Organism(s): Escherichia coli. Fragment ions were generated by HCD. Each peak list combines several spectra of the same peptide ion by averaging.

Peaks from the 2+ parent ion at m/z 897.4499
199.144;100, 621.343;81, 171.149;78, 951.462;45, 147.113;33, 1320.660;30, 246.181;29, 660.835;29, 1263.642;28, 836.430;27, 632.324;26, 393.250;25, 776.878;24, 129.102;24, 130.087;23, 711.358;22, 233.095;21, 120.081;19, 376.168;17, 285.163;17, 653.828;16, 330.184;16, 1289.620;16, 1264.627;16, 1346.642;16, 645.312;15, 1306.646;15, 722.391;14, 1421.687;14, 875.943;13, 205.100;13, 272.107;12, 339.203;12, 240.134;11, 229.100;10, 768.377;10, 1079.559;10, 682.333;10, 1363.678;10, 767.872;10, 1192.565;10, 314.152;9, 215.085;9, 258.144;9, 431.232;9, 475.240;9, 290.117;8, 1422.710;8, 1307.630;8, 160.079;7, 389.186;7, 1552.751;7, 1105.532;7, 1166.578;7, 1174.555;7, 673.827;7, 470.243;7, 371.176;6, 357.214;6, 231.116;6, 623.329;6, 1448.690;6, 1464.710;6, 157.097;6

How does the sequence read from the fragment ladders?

Precursor record: m/z 897.4499 | charge 2+ | neutral mass 1792.885 Da.

y ions: C-terminus first, starting mass water plus a proton (19.018):
y1 147.113: +128.095 = K
y2 246.181: +99.068 = V
y3 393.250: +147.069 = F
y5 621.343: +228.093 = maybe D + L/I, or E + V, or M + P, or N + N; order not shown
y6 722.391: +101.048 = T
y7 836.430: +114.039 = N
y8 951.462: +115.032 = D
y9 1079.559: +128.097 = K
y 1306.646: +227.087 = an unassigned stretch
y 1363.678: +57.032 = G
y 1464.710: +101.032 = T
The last y ion falls 329.18 short of MH+, which corresponds to an unassigned stretch

b ladder, starting at 1.007 for a proton, read from the N-terminus:
b2 199.144: +198.137 = tentatively V + V
b3 330.184: +131.040 = M
b4 431.232: +101.048 = T

Sequence with mass gaps: [gap 198.137]MTG[gap 227.087]KDNT[gap 228.093]FVK.

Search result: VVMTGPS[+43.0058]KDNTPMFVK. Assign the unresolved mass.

- VV: calculated 198.137, observed 198.137
- PS[+43.0058]: calculated 227.091, observed 227.087
- PM: calculated 228.093, observed 228.093
The peptide's calculated mass is 1792.885 Da.

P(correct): 0.99
Fragment assignments: 147.113 = y1, 246.181 = y2, 393.250 = y3, 621.343 = y5, 722.391 = y6, 836.430 = y7, 951.462 = y8, 1079.559 = y9, 1306.646 = y11, 653.828 = y11^2, 1363.678 = y12, 682.333 = y12^2, 1464.710 = y13, 199.144 = b2, 330.184 = b3, 431.232 = b4, 129.102 = y1-H2O, 130.087 = y1-NH3, 1192.565 = y10-NH3, 1289.620 = y11-NH3, 645.312 = y11-NH3^2, 1346.642 = y12-NH3, 673.827 = y12-NH3^2, 470.243 = b5-H2O, 171.149 = a2, 205.100 = int. MT-CO, 215.085 = int. MT-H2O, 229.100 = int. PM, 231.116 = int. VM, 233.095 = int. MT, 272.107 = int. MTG-H2O, 290.117 = int. MTG, 376.168 = int. PMF, 389.186 = int. VMTG, 475.240 = int. PMFV, 120.081 = imm. F, 1307.630 = y11 M+1